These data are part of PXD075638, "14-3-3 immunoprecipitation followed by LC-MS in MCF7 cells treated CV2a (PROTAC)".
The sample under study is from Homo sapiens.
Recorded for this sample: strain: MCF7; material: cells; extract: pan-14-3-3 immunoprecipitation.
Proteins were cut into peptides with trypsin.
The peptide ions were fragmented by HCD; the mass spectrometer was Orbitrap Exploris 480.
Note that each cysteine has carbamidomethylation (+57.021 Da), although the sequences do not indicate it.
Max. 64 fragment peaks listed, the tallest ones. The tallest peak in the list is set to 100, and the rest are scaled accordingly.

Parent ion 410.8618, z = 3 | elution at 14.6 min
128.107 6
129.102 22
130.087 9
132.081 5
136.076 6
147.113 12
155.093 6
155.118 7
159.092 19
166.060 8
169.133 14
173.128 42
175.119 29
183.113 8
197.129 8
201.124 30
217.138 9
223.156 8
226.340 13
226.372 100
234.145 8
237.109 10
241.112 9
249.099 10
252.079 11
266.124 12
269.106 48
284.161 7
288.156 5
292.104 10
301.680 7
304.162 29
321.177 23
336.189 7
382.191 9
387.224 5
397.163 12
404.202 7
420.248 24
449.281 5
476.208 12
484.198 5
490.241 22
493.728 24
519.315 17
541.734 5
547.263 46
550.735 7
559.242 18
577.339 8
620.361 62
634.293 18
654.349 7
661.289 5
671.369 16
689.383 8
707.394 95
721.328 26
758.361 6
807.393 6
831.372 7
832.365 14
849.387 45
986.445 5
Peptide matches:
* IMHQSSGWER, 99%
Theoretical neutral mass: 1229.5611 Da | Error: +2.0 ppm | Cleavages seen: 9 of 9 | Species: Homo sapiens
Fragment annotation: 547.263 y4; 849.387 y7; 175.119 y1; 304.162 y2; 721.328 y6; 493.728 y8 2+; 490.241 y3; 159.092 immonium W; 634.293 y5; 559.242 y9 2+; 832.365 y7-NH3; 397.163 int(MHQ); 237.109 y3-NH3 2+; 217.138 a2; 382.191 b3; 550.735 y9-NH3 2+; 831.372 y7-H2O; 484.198 int(MHQS); 986.445 y8
Likely also present: ISTVVSSK (2+, m/z 410.74): 147.113 y1; 201.124 b2; 234.145 y2; 321.177 y3; 420.248 y4; 519.315 y5; 620.361 y6; 707.394 y7